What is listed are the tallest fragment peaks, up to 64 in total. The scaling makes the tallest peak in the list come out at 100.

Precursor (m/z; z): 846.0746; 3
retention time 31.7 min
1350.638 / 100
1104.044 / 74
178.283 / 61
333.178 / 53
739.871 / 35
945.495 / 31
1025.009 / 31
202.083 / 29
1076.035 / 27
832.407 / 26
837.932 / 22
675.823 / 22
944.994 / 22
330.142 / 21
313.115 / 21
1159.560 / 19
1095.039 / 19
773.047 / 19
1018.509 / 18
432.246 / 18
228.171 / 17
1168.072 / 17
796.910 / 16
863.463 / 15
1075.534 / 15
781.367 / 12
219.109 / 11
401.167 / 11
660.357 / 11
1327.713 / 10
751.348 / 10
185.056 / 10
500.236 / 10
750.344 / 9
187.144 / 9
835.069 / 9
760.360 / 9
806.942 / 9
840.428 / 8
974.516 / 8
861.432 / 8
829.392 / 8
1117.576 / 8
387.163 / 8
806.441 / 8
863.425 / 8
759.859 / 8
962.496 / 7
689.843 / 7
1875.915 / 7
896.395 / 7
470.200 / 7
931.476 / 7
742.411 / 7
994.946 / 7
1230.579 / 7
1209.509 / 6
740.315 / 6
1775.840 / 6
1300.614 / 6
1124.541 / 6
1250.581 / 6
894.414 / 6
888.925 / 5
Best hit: SNQGTC(cam)YNQRPIVSVGDEVVKGE [almost certain, 99%]
Modifications: carbamidomethylation on C6; Precursor error: -0.2 ppm; Share of listed intensity explained: 57%; Peptide ends: one end was not made by the enzyme; Stretches of unproven order: S1-N2, P11-I12, G16-D17, E18-V19, K21-E23
What each peak is: 185.056 is b2-NH3+; 202.083 is b2+; 228.171 is int VK; 313.115 is b3-NH3+; 330.142 is b3+; 333.178 is y3+; 387.163 is b4+; 401.167 is int VGDE; 432.246 is y4+; 470.200 is b5-H2O+; 660.357 is y6+; 742.411 is y14++; 751.348 is b13-NH3++; 759.859 is b13++; 760.360 is b13++ M+1; 806.441 is y15++; 806.942 is y15++ M+1; 832.407 is y8+; 863.463 is y16++; 931.476 is y9+; 944.994 is y17++; 945.495 is y17++ M+1; 994.946 is b18-NH3++; 1018.509 is y10+; 1025.009 is y18++; 1075.534 is y19++; 1076.035 is y19++ M+1; 1095.039 is y20-H2O++; 1104.044 is y20++; 1117.576 is y11+; 1159.560 is y21-NH3++; 1168.072 is y21++; 1209.509 is b10+; 1327.713 is y13+

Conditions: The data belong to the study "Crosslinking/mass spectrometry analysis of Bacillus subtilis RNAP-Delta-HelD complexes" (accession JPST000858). Sulfo-SDA photo-crosslinking, SDS-PAGE band excision, in-gel digestion, StageTip desalting; 10% injected directly, 90% SEC-fractionated (Superdex Peptide); C18 nanoLC, Orbitrap Fusion Lumos DDA, HCD, charge 3-7+. The sample: organism: Bacillus subtilis; material: purified RNA polymerase complex; genotype: RNAP from helD and rpoE (delta) deletion strain; treatment: HelD added; extract: SEC-enriched crosslinked peptides; fraction: SEC fraction 8. The protein sample was treated with trypsin for digestion. MS/MS acquired on Orbitrap Fusion Lumos.